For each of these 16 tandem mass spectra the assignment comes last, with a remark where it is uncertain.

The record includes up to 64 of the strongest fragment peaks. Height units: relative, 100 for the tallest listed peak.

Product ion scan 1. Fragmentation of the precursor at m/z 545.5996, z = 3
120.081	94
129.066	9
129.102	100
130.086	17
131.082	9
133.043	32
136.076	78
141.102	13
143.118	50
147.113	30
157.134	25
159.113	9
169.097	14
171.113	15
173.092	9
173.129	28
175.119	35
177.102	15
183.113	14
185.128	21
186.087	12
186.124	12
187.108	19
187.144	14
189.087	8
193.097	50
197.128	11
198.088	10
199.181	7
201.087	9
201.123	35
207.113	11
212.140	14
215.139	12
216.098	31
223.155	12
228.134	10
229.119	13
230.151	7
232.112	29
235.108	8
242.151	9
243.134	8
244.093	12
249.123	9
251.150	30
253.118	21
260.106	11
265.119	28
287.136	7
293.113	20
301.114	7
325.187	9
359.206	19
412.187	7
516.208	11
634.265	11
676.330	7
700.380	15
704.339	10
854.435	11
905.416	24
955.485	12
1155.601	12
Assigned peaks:
  129.10 y1-H2O
  136.08 immonium Y
  193.10 a2
  133.04 immonium C(cam)
  147.11 y1
  130.09 y1-NH3
  1155.60 y10
  955.49 y8
  854.44 y7
Peptide candidates:
1. GYC[+57.0215]VSLTSNTGYK[+57.0215]K	35%

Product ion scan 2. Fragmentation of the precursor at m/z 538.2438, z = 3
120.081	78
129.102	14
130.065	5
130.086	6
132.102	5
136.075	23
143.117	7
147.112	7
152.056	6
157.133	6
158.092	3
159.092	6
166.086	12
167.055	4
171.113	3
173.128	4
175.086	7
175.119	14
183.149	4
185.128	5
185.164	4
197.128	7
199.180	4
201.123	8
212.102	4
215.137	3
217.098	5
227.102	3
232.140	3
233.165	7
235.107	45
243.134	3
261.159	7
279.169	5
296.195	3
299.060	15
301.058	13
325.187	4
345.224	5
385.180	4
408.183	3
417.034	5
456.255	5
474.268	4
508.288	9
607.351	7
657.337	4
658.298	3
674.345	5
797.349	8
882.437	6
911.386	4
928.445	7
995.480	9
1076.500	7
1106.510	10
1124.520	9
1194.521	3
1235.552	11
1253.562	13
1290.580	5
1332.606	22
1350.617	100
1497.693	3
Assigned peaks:
  1350.62 y12
  120.08 immonium F
  235.11 a2
  1332.61 y12-H2O
  175.12 y1
  1253.56 y11
  1235.55 y11-H2O
  1106.51 y10-H2O
  1124.52 y10
  995.48 y9
  143.12 int(VA-CO)
  157.13 int(AI-CO)
  185.13 int(AI)
  345.22 y3
  456.26 y4-H2O
  474.27 y4
  243.13 int(EL)
  227.10 int(PE)
  1497.69 y13
  232.14 y2
  158.09 y1-NH3
  215.14 int(EL-CO)
  171.11 int(VA)
Peptide candidates:
1. DFPEEVAIAEELGR, carrying a calcium ion in place of two protons (+37.947 Da) at an undetermined site	90%
Source protein: Pro-glucagon (Gcg, P55095)

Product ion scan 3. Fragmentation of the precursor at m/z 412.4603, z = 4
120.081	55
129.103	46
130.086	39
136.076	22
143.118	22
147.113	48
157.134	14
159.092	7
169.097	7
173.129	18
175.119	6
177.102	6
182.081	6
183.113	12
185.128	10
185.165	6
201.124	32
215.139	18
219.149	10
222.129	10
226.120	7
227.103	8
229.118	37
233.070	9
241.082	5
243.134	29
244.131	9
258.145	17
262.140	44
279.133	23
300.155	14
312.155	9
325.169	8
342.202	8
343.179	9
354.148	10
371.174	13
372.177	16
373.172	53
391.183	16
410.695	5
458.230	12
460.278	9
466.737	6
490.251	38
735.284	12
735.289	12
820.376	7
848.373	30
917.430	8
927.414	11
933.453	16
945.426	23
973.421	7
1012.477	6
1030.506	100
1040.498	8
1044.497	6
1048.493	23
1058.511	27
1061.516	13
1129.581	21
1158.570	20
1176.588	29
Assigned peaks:
  373.17 y3-H2O
  147.11 y1
  129.10 y1-H2O
  262.14 y2
  130.09 y1-NH3
  490.25 y4
  229.12 int(EV)
  201.12 int(EV-CO)
  848.37 b7
  243.13 b2
  1176.59 y10
  1058.51 b9
  945.43 b8
  1158.57 y10-H2O
  215.14 a2
  391.18 y3
  372.18 b3
  1061.52 y9-H2O
  735.29 b6
  927.41 b8-H2O
  244.13 y2-H2O
  917.43 a8
  1040.50 b9-H2O
  820.38 a7
Peptide candidates:
1. IEEVPELPLVVEDK with a calcium ion in place of two protons (+37.947 Da); the site is not settled	90%
Source protein: Large ribosomal subunit protein uL4 (Rpl4, Q9D8E6)

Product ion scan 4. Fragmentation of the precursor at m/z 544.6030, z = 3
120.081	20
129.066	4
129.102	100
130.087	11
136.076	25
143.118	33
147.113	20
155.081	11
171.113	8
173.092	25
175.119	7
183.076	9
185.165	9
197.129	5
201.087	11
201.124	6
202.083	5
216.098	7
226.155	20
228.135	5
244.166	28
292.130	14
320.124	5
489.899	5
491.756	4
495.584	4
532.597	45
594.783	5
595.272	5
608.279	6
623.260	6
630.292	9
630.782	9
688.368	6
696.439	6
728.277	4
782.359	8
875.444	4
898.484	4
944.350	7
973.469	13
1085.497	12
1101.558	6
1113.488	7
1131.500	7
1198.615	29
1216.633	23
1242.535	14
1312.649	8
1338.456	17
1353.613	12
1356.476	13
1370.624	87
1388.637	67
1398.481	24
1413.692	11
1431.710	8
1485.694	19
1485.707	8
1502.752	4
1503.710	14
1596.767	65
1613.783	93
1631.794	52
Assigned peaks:
  129.10 y1-H2O
  1370.62 b12-H2O
  1388.64 b12
  1631.79 prec
  1198.62 y10-H2O
  244.17 y2
  173.09 a2
  1216.63 y10
  226.16 y2-H2O
  147.11 y1
  1485.69 b13
  1242.54 b11-H2O
  130.09 y1-NH3
  201.09 b2
  183.08 b2-H2O
  1431.71 y12
  1312.65 y11-H2O
  1131.50 b10
  1113.49 b10-H2O
  1101.56 y9-H2O
  1502.75 y13
Peptide candidates:
1. EATNPPIIQEEKPK + a calcium ion in place of two protons (+37.947 Da) (site open)	40%

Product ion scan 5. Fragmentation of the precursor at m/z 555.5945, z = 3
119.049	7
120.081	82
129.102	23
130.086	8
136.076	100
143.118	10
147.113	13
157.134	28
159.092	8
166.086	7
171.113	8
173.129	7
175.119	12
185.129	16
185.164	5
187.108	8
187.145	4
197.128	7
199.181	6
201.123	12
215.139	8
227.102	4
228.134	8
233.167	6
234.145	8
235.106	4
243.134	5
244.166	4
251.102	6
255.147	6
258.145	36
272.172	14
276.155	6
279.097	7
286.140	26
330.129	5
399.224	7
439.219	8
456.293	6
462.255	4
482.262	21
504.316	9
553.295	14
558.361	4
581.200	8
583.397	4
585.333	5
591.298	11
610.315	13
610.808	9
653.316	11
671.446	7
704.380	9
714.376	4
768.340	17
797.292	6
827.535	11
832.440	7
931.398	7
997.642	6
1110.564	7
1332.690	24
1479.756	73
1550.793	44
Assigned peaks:
  136.08 immonium Y
  258.15 a2
  286.14 b2
  129.10 y1-H2O
  482.26 b4-H2O
  768.34 y6
  553.30 b5-H2O
  147.11 y1
  653.32 y5
  130.09 y1-NH3
  439.22 y3
  399.22 b3
  931.40 y7
  276.16 y2
  330.13 int(DVD)
Peptide candidates:
1. [+57.0215]-DLLTAYYDVDYEK	65%
2. D[+57.0215]LLTAYYDVDYEK	5%
The fragments leave the site open.

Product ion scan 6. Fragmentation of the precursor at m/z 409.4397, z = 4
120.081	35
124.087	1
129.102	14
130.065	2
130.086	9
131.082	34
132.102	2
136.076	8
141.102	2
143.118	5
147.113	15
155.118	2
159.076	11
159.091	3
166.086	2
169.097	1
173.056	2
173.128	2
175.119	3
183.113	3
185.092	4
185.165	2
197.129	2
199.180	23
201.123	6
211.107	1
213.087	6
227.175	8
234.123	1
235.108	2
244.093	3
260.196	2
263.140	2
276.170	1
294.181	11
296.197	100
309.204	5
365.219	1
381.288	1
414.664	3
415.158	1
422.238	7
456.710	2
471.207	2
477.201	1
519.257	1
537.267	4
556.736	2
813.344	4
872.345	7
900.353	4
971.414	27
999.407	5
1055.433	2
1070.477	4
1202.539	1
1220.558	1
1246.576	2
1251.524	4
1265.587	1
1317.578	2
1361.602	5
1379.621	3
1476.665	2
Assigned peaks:
  120.08 immonium F
  131.08 a2
  971.41 a10
  147.11 y1
  129.10 y1-H2O
  294.18 y2
  159.08 b2
  130.09 y1-NH3
  422.24 y4
  1361.60 y13-H2O
  999.41 b10
  537.27 y5
  244.09 int(DGA)
  183.11 y3++
  1379.62 y13
  1476.67 y14
  365.22 y3
  519.26 y5-H2O
  276.17 y2-H2O
Peptide candidates:
1. SAPDFTATAVVDGAFK plus a calcium ion in place of two protons (+37.947 Da), site not determined	90%
Source protein: Peroxiredoxin-2 (Prdx2, Q61171)

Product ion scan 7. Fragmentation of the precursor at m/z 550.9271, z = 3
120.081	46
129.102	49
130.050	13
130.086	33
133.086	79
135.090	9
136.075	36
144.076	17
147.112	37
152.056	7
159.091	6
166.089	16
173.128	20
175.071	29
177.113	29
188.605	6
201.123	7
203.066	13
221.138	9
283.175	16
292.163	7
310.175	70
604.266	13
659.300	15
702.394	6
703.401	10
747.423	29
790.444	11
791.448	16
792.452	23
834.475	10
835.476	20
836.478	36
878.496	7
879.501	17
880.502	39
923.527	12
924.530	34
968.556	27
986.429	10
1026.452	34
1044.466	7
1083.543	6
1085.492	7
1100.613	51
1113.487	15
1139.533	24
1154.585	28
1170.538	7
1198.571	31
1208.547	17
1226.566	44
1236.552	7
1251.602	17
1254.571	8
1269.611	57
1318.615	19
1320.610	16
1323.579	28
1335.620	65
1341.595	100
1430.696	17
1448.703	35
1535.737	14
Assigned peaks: no assignments
Peptide candidates: no confident match

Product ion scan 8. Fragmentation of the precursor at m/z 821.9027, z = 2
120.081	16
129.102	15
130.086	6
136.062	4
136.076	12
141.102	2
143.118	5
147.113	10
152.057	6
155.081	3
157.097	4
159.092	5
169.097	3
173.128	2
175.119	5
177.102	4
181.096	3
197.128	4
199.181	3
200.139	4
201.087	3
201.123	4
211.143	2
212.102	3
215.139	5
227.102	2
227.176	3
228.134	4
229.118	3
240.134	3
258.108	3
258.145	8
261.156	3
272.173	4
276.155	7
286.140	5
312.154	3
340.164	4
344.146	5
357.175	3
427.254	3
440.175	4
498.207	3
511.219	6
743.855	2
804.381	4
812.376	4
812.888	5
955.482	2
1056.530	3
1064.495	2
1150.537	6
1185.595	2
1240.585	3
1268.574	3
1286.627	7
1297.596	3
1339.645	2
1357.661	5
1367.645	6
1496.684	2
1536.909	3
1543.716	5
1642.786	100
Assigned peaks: no assignments
Peptide candidates: unidentified

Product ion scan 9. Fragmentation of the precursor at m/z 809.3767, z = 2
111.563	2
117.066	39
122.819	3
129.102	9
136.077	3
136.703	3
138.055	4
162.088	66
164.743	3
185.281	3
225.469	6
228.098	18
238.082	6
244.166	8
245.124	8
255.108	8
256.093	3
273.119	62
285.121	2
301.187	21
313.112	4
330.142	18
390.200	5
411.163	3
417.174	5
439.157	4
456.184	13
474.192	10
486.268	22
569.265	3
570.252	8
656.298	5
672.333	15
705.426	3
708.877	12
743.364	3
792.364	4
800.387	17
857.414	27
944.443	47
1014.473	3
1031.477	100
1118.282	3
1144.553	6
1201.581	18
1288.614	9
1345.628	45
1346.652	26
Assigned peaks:
  1031.48 y12
  273.12 b2
  944.44 y11
  1345.63 y16
  117.07 a1
  857.41 y10
  486.27 y5
  301.19 y3
  1201.58 y14
  330.14 b3
  800.39 y9
  672.33 y7
  456.18 b5-H2O
  474.19 b5
  1288.61 y15
  129.10 y1-H2O
  570.25 b6-NH3
  255.11 b2-H2O
  244.17 y2
  245.12 a2
  1144.55 y13
  417.17 b4
  656.30 b7-H2O
  313.11 b3-NH3
  743.36 y8
  569.27 b6-H2O
  256.09 b2-NH3
Peptide candidates:
1. [+57.0215]-SQGSGLSSGGAGEGQGPK	25%

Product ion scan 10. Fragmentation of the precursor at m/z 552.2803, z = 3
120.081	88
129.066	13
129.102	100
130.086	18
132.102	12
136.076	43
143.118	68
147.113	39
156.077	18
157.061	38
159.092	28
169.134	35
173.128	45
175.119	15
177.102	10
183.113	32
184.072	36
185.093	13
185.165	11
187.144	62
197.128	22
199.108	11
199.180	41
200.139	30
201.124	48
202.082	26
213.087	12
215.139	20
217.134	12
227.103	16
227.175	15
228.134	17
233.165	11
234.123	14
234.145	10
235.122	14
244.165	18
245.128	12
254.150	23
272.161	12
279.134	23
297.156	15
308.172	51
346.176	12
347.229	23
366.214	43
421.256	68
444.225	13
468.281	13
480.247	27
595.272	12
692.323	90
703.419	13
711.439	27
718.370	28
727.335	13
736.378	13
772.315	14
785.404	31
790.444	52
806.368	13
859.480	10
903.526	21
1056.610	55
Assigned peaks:
  129.10 y1-H2O
  692.32 y6
  120.08 immonium F
  421.26 b3
  143.12 a1
  308.17 b2
  147.11 y1
  718.37 b6-H2O
  480.25 y4
  130.09 y1-NH3
  736.38 b6
  806.37 y7
  595.27 y5
Peptide candidates:
1. [+57.0215]-IHIMPSLNPDGFEK	60%
2. IH[+57.0215]IMPSLNPDGFEK	10%
The fragments leave the site open.

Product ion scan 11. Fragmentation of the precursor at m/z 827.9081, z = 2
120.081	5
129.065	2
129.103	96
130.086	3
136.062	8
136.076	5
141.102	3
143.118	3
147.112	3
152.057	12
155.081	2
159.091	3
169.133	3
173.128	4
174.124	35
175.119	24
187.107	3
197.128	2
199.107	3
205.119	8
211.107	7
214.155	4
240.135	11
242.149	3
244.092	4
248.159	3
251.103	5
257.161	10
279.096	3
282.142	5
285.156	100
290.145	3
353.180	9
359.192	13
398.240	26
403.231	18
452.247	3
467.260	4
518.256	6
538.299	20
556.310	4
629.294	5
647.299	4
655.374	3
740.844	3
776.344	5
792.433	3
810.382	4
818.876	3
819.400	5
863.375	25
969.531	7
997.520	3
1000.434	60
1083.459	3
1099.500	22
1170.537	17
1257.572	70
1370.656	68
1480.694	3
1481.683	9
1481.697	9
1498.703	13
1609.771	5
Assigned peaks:
  285.16 b2
  129.10 a1
  1257.57 y11
  1370.66 y12
  1000.43 y8
  398.24 b3
  863.38 y7
  175.12 y1
  1099.50 y9
  538.30 b5-H2O
  403.23 y3
  1170.54 y10
  1498.70 y13
  257.16 a2
  1481.68 y13-NH3
  518.26 y4
  629.29 y11++
  776.34 y6
  556.31 b5
  647.30 y5
  467.26 b4-H2O
  214.16 int(QI-CO)
  792.43 b7
  1480.69 b13
  290.15 y2
  740.84 b13++
  655.37 b6
  242.15 int(QI)
Peptide candidates:
1. [+57.0215]-VQISAVHSEEDIDR	85%
Explained intensity: 75%
Source protein: 2-amino-3-ketobutyrate coenzyme A ligase, mitochondrial (Gcat, O88986)
Order not shown by the fragments: none

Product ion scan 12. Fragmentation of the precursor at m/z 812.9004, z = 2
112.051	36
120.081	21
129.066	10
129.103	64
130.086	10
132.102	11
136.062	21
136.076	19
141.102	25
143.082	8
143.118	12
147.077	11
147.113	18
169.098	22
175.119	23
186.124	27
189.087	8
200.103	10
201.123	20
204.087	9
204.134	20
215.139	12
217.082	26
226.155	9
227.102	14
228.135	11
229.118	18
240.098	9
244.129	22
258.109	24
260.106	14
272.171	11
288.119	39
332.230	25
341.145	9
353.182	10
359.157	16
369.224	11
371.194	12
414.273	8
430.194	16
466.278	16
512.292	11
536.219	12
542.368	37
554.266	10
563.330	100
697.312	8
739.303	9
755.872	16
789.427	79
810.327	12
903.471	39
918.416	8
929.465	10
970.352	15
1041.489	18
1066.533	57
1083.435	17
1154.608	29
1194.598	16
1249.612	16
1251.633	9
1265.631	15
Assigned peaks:
  563.33 y5
  789.43 y7
  1066.53 y9
  903.47 y8
  288.12 b3
  217.08 b2
  175.12 y1
  136.08 immonium Y
  466.28 y4
  359.16 b4
  430.19 b5
  1194.60 y10
  1265.63 y11
  272.17 y2
  369.22 y3
  341.15 b4-H2O
  189.09 a2
Peptide candidates:
1. SEAAAQYNPEPPPPR picked at isotope +1	90%
Explained intensity: 39%
Order not shown by the fragments: S1-E2, P9-E10

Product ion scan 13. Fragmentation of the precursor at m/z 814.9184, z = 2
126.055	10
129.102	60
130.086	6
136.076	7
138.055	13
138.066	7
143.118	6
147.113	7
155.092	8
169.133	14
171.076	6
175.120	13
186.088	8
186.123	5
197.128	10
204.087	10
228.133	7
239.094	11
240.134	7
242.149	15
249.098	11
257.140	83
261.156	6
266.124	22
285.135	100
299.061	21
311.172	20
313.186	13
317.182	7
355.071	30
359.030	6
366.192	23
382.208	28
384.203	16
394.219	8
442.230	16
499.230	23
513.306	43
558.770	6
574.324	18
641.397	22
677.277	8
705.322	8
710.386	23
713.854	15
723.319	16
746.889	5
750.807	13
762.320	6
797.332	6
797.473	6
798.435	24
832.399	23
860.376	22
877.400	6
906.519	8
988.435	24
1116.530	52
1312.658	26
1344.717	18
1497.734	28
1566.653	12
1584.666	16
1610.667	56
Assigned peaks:
  285.14 b2
  257.14 a2
  1116.53 b9
  513.31 y5
  1497.73 b13
  382.21 int(PVNA)
  1312.66 b11
  988.44 b8
  499.23 b4
  366.19 b3-H2O
  860.38 b7
  266.12 int(HQ)
  641.40 y6
  311.17 int(PVN)
  1344.72 y12
  384.20 b3
  723.32 b6
  713.85 b12++
  169.13 int(PV-CO)
  197.13 int(PV)
  186.09 int(NA)
  906.52 y8
  394.22 int(HQK)
  317.18 y3
  558.77 b9++
Peptide candidates:
1. HFVDSHHQKPVNAI	99%
Explained intensity: 55%
Source protein: Staphylococcal nuclease domain-containing protein 1 (Snd1, Q78PY7)
Order not shown by the fragments: H1-F2, S5-H6, P10-V11

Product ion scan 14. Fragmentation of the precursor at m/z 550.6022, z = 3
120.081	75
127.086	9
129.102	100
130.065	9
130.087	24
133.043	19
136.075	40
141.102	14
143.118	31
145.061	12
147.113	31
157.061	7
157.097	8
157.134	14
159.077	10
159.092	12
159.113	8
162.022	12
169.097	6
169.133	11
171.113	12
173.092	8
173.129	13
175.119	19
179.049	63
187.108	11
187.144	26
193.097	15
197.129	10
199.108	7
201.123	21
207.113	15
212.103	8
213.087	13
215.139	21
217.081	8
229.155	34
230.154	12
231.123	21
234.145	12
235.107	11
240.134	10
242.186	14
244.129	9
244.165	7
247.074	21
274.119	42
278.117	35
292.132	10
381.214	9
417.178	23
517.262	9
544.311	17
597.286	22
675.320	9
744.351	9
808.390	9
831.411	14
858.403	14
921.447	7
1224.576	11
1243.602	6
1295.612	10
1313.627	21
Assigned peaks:
  129.10 y1-H2O
  120.08 immonium F
  147.11 y1
  130.09 y1-NH3
  234.15 y2
  808.39 b7
  517.26 b4-H2O
  381.21 y3
Peptide candidates:
1. KH[+57.0215]PDSSVNFAEFSK	15%
2. [+57.0215]-KHPDSSVNFAEFSK	10%
3. K[+57.0215]HPDSSVNFAEFSK	5%
The fragments leave the site open.

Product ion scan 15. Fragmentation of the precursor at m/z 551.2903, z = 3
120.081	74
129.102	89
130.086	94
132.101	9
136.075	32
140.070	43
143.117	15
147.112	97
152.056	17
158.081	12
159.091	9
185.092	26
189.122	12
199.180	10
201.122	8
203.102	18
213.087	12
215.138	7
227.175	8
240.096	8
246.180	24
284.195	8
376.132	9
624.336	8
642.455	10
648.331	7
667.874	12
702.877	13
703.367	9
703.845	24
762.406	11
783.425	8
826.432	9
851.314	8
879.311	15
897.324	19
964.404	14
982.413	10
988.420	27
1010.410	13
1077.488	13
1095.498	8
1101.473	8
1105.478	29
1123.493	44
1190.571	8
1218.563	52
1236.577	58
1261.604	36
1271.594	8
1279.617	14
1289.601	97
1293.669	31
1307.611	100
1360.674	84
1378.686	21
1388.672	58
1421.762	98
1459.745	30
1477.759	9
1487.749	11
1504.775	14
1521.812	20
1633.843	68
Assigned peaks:
  1307.61 b12
  1421.76 y13
  147.11 y1
  1289.60 b12-H2O
  130.09 y1-NH3
  129.10 y1-H2O
  1236.58 b11
  1388.67 b13-H2O
  1218.56 b11-H2O
  1123.49 b10
  1105.48 b10-H2O
  246.18 y2
  897.32 b8
  203.10 a2
  879.31 b8-H2O
  1279.62 a12
  702.88 y13-NH3++
  1010.41 b9
  213.09 b2-H2O
  667.87 y12++
  1487.75 b14-H2O
  642.46 y6
  199.18 int(LL-CO)
  982.41 a9
  826.43 prec++
  227.18 int(LL)
  284.20 int(LAV)
  1095.50 a10
Peptide candidates:
1. ETSGNLEQLLLAVVK with a calcium ion in place of two protons (+37.947 Da); the site is not settled	90%
Source protein: Annexin A5 (Anxa5, P48036)

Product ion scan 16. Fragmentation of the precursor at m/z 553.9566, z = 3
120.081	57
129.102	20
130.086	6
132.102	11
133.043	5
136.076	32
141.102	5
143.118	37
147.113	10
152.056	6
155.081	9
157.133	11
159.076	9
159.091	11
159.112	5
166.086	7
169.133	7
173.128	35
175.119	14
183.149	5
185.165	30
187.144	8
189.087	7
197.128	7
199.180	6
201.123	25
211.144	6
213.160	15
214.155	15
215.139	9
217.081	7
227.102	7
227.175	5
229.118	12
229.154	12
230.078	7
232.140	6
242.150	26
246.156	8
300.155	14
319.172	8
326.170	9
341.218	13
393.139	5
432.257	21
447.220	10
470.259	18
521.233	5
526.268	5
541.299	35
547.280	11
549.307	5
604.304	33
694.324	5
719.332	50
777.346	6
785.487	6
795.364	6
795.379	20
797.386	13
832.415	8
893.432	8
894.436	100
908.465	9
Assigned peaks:
  719.33 y7
  143.12 a1
  541.30 b5
  604.30 y6
  242.15 b2
  432.26 y4
  470.26 b4
  214.16 a2
  175.12 y1
  300.16 int(AVE)
  341.22 b3
  547.28 y5
  319.17 y3
  832.42 y8
  232.14 y2
Peptide candidates:
1. [+57.0215]-LAVEALSSLDGDLSGR	75%

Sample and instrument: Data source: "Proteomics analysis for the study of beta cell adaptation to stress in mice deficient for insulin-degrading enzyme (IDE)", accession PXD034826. Species: Mus musculus. Cleaved with trypsin. Instrument of acquisition: timsTOF. Fragment peaks have been charge-reduced to 1+ wherever their charge could be determined.